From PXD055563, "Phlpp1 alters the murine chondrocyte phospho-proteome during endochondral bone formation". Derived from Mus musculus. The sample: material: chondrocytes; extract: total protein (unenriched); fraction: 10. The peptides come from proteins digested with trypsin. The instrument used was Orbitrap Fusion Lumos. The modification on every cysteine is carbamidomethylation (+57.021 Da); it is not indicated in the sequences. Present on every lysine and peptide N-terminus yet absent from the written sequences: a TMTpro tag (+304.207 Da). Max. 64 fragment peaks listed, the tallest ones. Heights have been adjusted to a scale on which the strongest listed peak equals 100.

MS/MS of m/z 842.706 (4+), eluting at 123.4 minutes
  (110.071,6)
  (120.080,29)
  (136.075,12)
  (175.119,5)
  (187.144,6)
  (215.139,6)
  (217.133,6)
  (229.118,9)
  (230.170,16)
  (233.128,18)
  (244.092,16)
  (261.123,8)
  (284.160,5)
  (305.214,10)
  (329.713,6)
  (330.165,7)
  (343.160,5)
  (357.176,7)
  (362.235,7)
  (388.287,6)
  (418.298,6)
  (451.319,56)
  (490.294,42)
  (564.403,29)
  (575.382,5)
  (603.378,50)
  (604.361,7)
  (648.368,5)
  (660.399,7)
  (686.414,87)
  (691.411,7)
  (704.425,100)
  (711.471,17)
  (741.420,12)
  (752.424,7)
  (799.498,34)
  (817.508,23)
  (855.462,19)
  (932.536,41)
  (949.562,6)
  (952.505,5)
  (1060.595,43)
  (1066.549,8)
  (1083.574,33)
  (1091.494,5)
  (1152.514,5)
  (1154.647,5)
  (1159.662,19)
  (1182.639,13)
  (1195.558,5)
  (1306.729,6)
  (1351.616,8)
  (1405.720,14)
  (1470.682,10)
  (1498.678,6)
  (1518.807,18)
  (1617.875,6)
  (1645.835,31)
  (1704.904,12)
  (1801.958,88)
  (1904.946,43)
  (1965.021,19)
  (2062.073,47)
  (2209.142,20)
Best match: GQLTIDQVFPYPSVLSEEQAQFLK + a sodium ion in place of a proton (+21.982 Da) (site open)
Match confidence: probable, 90%
Peak identities: immonium F (120.080), immonium Y (136.075), int(LT-CO) (187.144), int(LT) (215.139), int(ID) (229.118), int(PY-CO) (233.128), int(DQ) (244.092), int(PY) (261.123), int(PSV) (284.160), tag ion (305.214), int(TID) (330.165), int(DQV) (343.160), int(IDQ) (357.176), b1 (362.235), y1 (451.319), b2 (490.294), y2 (564.403), a3 (575.382), b3 (603.378), b4-H2O (686.414), b4 (704.425), y3 (711.471), b5-H2O (799.498), b5 (817.508), b6 (932.536), b7 (1060.595), b8 (1159.662), b9 (1306.729), y9 (1405.720), y10 (1518.807), y11 (1617.875), y12 (1704.904), y13 (1801.958), y14 (1965.021), y15 (2062.073), y16 (2209.142)